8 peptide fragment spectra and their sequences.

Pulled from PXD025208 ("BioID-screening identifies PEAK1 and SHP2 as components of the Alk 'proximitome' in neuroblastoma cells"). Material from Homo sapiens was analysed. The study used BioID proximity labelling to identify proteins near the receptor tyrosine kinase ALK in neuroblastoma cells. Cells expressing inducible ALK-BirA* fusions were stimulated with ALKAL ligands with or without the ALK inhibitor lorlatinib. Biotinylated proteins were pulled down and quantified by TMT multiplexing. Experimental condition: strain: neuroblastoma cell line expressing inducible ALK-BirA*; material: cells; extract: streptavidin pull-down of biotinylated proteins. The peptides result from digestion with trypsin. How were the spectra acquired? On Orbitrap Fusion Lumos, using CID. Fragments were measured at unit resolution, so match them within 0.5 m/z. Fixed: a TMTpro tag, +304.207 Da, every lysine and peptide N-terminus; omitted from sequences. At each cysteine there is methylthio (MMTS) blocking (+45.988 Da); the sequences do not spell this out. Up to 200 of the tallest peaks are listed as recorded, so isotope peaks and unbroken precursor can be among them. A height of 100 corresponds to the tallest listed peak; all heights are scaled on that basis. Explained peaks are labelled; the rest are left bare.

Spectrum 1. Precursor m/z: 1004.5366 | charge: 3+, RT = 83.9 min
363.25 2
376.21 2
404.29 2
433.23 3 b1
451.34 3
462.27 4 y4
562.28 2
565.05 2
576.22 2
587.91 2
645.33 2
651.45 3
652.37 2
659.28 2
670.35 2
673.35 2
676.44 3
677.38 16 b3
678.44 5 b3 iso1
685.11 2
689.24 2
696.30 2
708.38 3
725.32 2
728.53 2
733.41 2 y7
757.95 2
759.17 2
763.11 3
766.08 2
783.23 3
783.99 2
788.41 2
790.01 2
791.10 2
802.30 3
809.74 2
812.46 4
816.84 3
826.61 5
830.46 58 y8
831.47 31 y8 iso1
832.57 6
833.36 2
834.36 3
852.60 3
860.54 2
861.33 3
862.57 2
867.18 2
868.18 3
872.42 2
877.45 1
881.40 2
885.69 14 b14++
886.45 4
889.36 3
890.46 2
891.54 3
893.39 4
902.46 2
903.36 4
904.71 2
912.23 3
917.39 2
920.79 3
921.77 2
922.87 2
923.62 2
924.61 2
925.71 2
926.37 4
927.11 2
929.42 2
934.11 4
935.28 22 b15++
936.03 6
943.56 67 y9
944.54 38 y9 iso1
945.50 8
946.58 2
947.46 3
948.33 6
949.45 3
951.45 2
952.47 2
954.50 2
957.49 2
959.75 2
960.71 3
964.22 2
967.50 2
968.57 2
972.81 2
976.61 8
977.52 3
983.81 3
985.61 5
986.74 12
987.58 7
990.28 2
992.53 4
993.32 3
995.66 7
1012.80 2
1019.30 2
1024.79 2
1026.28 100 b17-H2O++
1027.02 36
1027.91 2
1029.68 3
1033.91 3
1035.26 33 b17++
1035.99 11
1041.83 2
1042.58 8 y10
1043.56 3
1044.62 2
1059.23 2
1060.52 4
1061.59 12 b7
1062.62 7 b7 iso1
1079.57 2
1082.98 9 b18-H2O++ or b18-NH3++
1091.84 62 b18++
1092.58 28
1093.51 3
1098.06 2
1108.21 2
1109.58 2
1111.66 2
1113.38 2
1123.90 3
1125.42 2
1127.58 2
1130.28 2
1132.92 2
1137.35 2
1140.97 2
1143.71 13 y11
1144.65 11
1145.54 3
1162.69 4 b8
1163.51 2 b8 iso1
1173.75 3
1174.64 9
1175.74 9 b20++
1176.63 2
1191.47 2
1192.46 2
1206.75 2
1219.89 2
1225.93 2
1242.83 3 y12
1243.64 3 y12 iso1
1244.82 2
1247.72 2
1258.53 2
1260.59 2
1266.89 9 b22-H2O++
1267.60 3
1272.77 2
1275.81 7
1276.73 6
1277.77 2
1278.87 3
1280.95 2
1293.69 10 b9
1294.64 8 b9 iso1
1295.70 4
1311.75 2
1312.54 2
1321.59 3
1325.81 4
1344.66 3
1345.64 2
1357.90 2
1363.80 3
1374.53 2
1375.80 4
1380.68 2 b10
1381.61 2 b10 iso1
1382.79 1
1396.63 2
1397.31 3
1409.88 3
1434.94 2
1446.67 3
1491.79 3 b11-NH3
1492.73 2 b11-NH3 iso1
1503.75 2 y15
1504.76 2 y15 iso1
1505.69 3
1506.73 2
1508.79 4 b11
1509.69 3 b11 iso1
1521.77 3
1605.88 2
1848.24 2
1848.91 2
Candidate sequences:
  QMLPSSITMSQGGM[Oxidation]VTVIPATVVTSR, 99%
PTMs: oxidation on M14
Backbone bonds with an ion: 15 of 25
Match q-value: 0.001

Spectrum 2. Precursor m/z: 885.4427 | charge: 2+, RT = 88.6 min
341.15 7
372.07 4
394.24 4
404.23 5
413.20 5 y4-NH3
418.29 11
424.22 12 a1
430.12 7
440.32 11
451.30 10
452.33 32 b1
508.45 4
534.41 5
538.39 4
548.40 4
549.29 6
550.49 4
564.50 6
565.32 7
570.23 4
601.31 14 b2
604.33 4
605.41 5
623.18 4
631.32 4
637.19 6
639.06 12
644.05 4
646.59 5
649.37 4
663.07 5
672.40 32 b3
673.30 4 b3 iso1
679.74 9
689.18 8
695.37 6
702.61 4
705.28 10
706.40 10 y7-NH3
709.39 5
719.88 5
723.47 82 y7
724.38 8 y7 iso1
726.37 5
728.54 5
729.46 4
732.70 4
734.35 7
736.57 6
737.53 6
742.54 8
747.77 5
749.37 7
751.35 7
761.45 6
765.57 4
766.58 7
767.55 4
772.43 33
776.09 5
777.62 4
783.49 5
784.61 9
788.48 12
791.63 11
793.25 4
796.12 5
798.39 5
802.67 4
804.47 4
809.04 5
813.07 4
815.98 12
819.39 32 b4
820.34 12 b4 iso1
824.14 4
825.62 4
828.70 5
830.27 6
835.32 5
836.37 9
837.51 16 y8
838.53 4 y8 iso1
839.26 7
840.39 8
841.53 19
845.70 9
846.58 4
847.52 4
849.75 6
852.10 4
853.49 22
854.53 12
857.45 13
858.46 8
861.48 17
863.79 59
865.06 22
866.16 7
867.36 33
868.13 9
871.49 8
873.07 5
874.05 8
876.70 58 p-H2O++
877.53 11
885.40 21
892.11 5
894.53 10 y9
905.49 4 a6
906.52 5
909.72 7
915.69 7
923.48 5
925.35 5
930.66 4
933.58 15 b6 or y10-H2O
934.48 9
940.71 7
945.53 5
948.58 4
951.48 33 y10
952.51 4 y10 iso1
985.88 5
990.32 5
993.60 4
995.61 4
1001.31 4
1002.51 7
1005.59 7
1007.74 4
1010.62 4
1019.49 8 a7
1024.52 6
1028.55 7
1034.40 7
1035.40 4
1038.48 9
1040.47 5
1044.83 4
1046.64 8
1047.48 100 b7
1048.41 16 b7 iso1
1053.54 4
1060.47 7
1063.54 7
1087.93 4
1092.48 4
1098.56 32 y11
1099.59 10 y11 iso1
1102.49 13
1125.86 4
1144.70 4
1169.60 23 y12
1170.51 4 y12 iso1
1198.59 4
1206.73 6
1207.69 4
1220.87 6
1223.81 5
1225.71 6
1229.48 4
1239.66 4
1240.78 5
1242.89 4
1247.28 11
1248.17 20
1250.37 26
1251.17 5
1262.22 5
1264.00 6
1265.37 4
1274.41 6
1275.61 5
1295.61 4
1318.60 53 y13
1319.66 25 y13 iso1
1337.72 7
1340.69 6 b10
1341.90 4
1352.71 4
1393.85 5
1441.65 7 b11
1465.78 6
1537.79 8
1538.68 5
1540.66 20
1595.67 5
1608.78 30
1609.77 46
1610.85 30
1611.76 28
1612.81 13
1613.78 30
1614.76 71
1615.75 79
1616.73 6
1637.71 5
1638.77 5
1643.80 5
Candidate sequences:
  FCAFGGNPPVTGPR, 99%
PTMs: only the fixed ones
Backbone bonds with an ion: 9 of 13
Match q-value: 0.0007

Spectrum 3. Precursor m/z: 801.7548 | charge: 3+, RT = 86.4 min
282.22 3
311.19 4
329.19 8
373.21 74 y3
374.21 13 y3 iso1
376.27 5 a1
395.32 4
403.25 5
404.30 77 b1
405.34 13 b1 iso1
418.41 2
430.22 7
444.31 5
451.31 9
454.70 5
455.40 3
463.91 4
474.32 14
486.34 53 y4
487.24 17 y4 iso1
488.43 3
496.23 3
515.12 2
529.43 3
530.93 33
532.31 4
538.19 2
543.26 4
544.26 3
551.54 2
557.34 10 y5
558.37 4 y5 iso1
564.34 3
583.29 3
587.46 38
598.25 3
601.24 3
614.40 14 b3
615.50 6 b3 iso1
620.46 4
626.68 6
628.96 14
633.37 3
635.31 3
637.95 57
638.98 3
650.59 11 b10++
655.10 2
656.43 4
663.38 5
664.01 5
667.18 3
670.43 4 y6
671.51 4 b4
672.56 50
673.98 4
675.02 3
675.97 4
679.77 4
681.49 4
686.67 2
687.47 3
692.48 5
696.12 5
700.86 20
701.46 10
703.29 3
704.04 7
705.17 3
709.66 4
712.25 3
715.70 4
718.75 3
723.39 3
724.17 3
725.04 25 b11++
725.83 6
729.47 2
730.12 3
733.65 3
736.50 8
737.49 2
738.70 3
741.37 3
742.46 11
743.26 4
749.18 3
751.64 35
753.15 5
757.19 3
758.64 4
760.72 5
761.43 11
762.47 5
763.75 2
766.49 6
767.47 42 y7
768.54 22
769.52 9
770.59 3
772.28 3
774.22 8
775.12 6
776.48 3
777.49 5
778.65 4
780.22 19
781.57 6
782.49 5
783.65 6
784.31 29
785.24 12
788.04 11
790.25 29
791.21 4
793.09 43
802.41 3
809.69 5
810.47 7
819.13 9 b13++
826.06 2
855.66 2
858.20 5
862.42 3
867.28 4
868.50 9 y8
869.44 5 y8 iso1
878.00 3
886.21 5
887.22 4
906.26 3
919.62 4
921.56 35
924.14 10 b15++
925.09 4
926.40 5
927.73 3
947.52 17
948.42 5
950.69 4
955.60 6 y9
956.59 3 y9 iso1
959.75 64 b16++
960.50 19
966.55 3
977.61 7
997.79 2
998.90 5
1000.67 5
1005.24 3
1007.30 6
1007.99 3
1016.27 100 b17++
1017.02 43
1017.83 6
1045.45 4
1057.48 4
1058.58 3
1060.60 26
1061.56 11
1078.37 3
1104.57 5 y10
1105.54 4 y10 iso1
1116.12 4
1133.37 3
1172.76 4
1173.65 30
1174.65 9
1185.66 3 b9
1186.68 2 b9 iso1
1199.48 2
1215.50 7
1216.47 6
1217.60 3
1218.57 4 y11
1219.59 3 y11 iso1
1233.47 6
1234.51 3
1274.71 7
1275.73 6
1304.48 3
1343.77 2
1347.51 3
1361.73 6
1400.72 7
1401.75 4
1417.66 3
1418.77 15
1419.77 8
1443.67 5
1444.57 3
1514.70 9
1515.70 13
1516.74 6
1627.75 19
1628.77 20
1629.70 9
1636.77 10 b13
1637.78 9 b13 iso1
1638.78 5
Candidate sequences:
  VPLGPSAMQNCSTPLALPTR, 99%
PTMs: only the fixed ones
Backbone bonds with an ion: 12 of 19
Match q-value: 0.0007

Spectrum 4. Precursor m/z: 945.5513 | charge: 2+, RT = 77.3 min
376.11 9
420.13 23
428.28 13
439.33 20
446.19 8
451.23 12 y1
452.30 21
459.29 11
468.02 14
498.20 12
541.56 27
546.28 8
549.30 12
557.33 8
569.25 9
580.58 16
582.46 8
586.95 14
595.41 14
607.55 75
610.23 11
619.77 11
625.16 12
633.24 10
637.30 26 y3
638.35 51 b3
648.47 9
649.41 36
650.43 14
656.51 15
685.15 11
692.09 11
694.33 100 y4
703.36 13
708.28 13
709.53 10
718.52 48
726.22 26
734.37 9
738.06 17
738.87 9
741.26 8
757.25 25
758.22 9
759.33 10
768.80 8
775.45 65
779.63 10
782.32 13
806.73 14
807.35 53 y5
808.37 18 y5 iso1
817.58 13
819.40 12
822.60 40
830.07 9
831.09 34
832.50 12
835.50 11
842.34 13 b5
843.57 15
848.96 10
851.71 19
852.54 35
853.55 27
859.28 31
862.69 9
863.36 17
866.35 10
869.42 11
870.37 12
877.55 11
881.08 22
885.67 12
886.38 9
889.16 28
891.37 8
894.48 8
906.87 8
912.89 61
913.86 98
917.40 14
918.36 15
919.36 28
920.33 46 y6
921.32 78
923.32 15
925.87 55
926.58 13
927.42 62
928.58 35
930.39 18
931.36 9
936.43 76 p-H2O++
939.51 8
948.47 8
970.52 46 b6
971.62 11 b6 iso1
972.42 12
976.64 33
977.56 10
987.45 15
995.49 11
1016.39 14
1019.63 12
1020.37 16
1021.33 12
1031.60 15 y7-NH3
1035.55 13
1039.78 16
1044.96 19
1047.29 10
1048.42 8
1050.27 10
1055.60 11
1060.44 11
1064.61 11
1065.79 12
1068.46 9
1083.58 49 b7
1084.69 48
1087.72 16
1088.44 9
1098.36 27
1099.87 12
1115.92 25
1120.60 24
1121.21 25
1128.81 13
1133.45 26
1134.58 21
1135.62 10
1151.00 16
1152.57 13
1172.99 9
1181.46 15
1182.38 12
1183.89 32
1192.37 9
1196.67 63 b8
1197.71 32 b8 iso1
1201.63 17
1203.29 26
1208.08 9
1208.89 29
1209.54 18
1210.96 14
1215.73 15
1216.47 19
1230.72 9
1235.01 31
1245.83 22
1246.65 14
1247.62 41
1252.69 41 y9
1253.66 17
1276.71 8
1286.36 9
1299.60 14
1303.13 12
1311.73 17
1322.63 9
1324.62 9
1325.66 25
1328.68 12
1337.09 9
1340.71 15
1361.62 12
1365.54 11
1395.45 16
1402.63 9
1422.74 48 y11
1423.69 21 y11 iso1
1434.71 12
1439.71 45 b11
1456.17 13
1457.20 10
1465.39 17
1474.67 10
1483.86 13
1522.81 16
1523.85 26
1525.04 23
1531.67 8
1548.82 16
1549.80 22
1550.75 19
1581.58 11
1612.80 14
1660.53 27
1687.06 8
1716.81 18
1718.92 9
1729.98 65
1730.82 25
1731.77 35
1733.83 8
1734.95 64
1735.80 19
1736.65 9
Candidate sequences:
  YGLGFQIIGGEK, 99%
PTMs: only the fixed ones
Backbone bonds with an ion: 8 of 11
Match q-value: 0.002

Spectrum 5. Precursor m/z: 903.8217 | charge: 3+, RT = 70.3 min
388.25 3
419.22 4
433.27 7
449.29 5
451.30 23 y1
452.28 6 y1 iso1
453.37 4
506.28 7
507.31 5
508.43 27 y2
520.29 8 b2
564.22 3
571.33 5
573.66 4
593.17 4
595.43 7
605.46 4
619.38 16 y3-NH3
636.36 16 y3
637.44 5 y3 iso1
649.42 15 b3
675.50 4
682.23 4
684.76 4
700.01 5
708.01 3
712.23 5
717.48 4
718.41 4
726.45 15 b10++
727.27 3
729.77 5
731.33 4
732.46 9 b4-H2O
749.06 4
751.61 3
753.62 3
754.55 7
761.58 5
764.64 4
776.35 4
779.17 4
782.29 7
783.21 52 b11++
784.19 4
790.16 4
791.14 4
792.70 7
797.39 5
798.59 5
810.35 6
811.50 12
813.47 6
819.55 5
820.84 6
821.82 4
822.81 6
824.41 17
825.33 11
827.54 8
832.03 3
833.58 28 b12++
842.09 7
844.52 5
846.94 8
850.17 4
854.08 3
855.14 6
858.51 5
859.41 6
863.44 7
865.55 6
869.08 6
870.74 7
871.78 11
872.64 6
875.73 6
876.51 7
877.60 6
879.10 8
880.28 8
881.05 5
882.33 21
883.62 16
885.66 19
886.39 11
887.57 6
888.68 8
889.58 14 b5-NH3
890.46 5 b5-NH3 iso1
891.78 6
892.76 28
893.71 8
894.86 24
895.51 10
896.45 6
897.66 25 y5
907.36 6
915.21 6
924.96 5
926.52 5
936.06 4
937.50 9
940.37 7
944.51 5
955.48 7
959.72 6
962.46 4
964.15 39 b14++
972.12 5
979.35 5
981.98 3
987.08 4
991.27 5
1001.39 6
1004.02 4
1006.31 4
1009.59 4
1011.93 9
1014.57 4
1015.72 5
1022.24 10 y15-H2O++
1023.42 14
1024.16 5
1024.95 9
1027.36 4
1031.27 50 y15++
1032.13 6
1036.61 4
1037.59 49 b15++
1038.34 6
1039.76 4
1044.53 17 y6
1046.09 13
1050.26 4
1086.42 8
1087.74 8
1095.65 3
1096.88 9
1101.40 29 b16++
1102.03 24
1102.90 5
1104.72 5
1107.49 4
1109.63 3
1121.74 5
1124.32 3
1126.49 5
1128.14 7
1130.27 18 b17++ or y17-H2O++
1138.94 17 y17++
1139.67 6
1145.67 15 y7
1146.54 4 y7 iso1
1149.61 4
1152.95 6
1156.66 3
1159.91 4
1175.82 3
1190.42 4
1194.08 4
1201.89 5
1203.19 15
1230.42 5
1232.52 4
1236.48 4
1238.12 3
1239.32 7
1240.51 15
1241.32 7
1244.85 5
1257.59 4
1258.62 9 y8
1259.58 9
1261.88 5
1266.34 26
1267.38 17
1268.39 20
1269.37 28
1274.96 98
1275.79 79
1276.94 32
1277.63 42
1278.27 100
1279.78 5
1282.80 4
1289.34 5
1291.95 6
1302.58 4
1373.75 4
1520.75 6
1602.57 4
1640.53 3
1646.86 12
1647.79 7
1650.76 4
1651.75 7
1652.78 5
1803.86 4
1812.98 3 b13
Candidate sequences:
  QSETRPGEYVLTFNFQGK, 99%
PTMs: only the fixed ones
Backbone bonds with an ion: 11 of 17
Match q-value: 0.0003

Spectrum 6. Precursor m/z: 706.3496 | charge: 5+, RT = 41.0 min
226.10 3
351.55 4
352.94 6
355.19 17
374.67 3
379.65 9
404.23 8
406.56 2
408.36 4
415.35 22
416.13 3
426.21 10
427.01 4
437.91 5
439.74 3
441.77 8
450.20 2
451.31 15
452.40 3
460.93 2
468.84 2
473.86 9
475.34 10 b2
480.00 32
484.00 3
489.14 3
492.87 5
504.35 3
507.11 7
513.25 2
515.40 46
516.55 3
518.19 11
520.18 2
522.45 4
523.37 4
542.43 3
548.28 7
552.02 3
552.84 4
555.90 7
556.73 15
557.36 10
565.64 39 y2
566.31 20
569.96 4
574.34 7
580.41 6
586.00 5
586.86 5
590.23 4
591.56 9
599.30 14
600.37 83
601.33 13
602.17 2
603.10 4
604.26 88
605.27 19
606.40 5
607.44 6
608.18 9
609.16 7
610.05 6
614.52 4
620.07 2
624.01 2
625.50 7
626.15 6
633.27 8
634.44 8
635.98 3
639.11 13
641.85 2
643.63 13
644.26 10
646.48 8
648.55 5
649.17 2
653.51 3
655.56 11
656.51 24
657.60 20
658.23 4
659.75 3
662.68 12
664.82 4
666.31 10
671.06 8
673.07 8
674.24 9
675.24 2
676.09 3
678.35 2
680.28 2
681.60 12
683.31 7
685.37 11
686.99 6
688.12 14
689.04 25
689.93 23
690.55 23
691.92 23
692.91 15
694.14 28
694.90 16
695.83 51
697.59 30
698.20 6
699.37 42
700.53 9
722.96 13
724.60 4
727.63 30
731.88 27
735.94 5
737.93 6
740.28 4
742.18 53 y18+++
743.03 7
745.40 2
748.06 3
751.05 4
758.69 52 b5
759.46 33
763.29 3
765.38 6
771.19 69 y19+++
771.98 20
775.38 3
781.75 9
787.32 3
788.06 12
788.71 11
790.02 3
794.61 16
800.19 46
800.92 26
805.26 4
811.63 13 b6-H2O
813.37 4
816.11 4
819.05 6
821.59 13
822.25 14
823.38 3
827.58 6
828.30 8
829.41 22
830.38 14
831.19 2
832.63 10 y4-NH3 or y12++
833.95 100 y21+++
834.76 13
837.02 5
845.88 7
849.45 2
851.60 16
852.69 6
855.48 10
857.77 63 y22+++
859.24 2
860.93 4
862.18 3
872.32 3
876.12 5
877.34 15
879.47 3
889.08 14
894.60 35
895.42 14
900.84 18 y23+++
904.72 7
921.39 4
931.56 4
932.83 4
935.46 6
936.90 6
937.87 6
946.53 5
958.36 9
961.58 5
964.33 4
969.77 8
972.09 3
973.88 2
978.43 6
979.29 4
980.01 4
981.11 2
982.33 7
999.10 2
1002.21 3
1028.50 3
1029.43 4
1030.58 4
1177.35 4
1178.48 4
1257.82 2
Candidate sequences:
  VAEPGAEATSSTGEESGSEHPPAVPM[Oxidation]HNK, 98%
PTMs: oxidation on M26
Backbone bonds with an ion: 8 of 28
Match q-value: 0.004

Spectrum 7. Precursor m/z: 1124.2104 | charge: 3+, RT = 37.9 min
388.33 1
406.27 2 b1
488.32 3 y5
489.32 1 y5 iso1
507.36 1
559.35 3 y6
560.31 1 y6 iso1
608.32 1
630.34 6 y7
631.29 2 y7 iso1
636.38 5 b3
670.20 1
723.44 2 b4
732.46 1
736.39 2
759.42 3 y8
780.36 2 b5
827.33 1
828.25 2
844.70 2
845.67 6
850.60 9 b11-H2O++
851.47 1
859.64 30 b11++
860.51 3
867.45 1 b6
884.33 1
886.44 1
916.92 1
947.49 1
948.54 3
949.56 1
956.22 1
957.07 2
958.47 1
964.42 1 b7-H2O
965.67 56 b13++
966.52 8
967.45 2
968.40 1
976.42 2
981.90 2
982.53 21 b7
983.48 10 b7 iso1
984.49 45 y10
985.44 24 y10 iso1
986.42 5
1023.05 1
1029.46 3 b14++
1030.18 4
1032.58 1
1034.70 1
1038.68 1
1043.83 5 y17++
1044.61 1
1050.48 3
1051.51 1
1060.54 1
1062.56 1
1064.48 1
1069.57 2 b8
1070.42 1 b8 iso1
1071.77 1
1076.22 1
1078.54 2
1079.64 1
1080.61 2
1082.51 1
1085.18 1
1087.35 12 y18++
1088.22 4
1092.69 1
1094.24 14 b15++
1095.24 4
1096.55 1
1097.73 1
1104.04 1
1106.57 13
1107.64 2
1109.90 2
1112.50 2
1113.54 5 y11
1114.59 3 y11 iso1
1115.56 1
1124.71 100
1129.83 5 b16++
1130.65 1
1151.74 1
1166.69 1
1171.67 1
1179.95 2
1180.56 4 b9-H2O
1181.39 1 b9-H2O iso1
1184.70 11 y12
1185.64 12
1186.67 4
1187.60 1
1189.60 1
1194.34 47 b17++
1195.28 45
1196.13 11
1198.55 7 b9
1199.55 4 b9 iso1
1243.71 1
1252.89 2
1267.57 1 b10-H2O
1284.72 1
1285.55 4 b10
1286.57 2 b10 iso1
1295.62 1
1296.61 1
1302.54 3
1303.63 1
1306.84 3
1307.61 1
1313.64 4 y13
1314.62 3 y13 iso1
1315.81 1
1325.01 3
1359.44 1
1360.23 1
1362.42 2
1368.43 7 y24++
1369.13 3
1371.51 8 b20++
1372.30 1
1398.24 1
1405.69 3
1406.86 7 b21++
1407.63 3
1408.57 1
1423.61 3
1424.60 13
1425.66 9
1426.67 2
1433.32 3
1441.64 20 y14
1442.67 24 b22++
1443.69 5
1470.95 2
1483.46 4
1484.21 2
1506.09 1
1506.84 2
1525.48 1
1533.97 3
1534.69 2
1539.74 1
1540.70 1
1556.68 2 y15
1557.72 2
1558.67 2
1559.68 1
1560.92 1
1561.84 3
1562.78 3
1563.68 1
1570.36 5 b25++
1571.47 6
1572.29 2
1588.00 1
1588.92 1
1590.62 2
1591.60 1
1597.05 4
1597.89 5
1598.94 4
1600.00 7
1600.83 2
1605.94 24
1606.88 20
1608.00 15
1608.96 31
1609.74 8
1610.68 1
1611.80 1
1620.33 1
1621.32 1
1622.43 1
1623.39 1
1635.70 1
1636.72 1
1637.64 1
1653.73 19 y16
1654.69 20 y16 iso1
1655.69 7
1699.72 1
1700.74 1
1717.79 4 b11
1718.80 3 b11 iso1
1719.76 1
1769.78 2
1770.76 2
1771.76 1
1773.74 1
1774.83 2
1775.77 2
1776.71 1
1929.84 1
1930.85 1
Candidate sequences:
  TTESGSDSESKPDQEAEPQEAAGAQGR, 99%
PTMs: only the fixed ones
Backbone bonds with an ion: 21 of 26
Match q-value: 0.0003

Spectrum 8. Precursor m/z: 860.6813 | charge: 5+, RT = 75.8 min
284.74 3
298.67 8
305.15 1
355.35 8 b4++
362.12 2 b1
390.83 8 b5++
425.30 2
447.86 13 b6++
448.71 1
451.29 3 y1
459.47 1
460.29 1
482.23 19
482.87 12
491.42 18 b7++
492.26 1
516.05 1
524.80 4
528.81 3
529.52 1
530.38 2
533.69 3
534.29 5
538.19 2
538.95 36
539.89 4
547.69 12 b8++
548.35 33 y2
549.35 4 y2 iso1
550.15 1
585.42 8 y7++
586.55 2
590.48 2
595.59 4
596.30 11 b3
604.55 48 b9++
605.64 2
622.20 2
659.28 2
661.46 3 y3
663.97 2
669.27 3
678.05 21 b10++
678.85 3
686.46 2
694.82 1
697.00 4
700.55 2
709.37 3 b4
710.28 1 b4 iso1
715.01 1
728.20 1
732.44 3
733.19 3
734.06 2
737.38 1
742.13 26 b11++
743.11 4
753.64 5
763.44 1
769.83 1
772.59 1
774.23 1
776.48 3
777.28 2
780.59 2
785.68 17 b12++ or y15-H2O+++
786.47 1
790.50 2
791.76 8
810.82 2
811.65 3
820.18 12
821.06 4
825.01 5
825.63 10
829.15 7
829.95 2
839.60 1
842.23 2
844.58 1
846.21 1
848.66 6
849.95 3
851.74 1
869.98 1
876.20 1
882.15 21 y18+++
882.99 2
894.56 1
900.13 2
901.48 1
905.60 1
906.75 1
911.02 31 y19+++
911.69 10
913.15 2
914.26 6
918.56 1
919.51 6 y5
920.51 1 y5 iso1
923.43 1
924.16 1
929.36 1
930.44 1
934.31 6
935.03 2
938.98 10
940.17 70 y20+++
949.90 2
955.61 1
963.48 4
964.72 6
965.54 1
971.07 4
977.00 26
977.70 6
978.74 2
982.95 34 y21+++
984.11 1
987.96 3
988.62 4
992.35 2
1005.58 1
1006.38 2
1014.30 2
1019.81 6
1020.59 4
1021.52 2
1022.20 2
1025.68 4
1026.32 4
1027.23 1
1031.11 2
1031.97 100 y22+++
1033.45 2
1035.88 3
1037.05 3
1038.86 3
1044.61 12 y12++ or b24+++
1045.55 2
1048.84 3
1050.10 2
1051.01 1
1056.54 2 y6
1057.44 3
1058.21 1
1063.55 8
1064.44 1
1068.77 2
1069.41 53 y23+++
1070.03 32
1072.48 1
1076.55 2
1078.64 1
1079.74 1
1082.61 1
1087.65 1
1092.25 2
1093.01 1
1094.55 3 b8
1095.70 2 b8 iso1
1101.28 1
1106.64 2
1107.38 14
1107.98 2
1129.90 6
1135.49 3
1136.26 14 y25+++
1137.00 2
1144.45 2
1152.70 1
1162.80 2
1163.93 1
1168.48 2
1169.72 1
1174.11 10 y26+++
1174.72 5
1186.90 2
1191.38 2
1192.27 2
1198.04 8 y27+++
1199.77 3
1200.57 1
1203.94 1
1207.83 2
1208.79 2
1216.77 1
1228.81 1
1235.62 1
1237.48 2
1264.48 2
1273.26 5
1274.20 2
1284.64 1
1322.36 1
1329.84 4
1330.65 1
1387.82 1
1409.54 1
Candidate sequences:
  GPHLANSILFQSSGLTNGIIEEKDIHEELPK, 99%
PTMs: only the fixed ones
Backbone bonds with an ion: 18 of 30
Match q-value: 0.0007